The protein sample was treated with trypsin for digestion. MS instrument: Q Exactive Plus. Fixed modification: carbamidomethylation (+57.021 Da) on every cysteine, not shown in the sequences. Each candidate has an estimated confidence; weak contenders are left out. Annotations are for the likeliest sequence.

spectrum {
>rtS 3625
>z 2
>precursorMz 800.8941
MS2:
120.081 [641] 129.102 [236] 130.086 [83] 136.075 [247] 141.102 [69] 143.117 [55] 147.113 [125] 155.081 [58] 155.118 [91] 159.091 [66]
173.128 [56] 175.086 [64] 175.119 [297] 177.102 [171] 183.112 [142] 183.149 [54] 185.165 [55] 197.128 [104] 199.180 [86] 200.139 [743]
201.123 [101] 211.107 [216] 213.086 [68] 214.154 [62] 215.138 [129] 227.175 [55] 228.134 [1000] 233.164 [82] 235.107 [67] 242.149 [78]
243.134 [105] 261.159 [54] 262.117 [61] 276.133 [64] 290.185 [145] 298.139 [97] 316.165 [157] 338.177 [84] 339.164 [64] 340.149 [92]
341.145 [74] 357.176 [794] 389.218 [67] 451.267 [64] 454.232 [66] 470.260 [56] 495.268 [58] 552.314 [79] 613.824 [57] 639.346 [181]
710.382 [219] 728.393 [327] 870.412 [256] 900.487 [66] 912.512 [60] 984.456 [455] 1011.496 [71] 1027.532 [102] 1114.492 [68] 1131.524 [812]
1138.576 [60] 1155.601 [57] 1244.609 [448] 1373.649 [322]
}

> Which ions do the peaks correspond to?
b2 = 228.134; y9 = 1131.524; b3 = 357.176; a2 = 200.139; imm(F) = 120.081; y8 = 984.456; y10 = 1244.609; y11 = 1373.649; y1 = 175.119; y7 = 870.412; imm(Y) = 136.075; y6 = 710.382; b2-NH3 = 211.107; y5 = 639.346; internal TL = 215.138; internal LE = 243.134; internal TL-H2O = 197.128; b3-NH3 = 340.149; internal IF-CO = 233.164; y4 = 552.314; y9-NH3 = 1114.492; y3 = 451.267; b3-H2O = 339.164; internal FN = 262.117; b4 = 470.260; internal IF = 261.159

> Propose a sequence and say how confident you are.
NLEIFNCASTLYR (high, 99%)

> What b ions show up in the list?
b2, b3 and b4.